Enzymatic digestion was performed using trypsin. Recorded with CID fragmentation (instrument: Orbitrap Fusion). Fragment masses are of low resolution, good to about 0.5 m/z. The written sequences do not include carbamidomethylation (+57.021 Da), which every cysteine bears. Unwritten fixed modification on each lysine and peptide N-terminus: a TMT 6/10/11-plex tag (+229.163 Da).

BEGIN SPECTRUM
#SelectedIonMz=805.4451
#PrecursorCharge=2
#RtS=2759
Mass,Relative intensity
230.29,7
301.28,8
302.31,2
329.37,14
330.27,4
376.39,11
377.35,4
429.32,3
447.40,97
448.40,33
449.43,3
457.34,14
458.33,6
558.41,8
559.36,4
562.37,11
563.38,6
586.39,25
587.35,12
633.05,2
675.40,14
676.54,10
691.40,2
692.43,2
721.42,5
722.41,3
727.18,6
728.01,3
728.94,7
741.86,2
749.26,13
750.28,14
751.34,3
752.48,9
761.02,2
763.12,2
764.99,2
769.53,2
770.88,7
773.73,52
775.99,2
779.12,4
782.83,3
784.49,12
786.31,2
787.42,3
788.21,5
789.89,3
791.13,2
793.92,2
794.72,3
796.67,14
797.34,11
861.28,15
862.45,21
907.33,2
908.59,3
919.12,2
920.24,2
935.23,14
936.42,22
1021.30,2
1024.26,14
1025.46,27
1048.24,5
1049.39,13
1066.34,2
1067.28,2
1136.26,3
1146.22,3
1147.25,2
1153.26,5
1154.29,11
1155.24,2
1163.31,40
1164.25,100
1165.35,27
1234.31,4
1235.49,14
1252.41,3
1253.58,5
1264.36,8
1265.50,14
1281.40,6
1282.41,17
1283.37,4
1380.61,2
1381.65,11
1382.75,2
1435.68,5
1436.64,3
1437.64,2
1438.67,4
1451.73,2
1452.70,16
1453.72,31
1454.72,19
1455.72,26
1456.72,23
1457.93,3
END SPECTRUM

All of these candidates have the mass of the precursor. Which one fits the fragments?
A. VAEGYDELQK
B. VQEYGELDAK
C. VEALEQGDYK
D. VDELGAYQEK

It is B, VQEYGELDAK.

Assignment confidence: almost certain
Ions assigned: 376.39 y1, 447.40 y2, 562.37 y3, 675.40 y4, 861.28 y6, 329.37 b1, 457.34 b2, 586.39 b3, 749.26 b4, 935.23 b6, 1163.31 b8, 787.42 y5-NH3, 301.28 a1, 558.41 a3, 721.42 a4, 796.67 precursor-H2O 2+, 377.35 y1 isotope, 448.40 y2 isotope, 458.33 b2 isotope, 563.38 y3 isotope, 587.35 b3 isotope